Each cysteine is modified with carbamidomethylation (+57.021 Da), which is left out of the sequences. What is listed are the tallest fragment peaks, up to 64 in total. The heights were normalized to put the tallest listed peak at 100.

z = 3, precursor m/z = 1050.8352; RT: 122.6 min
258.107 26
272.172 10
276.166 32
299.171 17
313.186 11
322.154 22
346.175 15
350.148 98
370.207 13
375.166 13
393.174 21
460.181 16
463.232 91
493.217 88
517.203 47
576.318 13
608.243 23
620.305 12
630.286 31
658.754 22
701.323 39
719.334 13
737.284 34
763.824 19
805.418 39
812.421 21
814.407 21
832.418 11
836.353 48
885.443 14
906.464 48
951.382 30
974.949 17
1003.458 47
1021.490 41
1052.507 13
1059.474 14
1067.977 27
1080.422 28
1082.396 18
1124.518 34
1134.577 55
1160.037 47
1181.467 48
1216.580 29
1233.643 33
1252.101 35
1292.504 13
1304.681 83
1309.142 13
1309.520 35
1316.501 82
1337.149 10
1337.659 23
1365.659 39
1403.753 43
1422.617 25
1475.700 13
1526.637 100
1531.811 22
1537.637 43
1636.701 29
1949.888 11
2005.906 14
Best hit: EAGYGGLALAIEGPSKVDIQTEDVEDGTCR [99%]
Modifications: only the fixed ones | Chemical formula: C132H212N36O51S | Monoisotopic mass: 3149.4823 Da | Mass error: +0.5 ppm | Matched intensity: 52% | Bond coverage: 22 of 29 | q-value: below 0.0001 | Protein: Filamin B (FLNB, A0A671XTP3) | Position in protein: 2014-2043 | Taxon: Sparus aurata | Observed mass: 3149.484 Da
Matched peaks: {"258.107": "b3", "299.171": "internal GGLA", "313.186": "internal PSK", "370.207": "internal GPSK", "460.181": "b5-H2O", "493.217": "y4", "517.203": "b6-H2O", "608.243": "y5", "630.286": "b7-H2O", "701.323": "b8-H2O", "719.334": "b8", "737.284": "y6", "814.407": "b9-H2O", "832.418": "b9", "836.353": "y7", "885.443": "b10-H2O", "951.382": "y8", "974.949": "y17 2+", "1003.458": "y18 2+", "1059.474": "y19-NH3 2+", "1067.977": "y19 2+", "1080.422": "y9", "1124.518": "y20 2+", "1160.037": "y21 2+", "1181.467": "y10", "1216.580": "y22 2+", "1252.101": "y23 2+", "1292.504": "y11-NH3", "1309.520": "y11", "1337.149": "y25 2+", "1337.659": "y25 2+ M+1", "1365.659": "y26 2+", "1422.617": "y12", "1475.700": "y28 2+", "1537.637": "y13", "1636.701": "y14", "2005.906": "y18"}

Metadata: Sample species: Sparus aurata. Sample details: material: skin mucus; treatment: hypoxia. Enzyme: trypsin. Acquired on Q Exactive.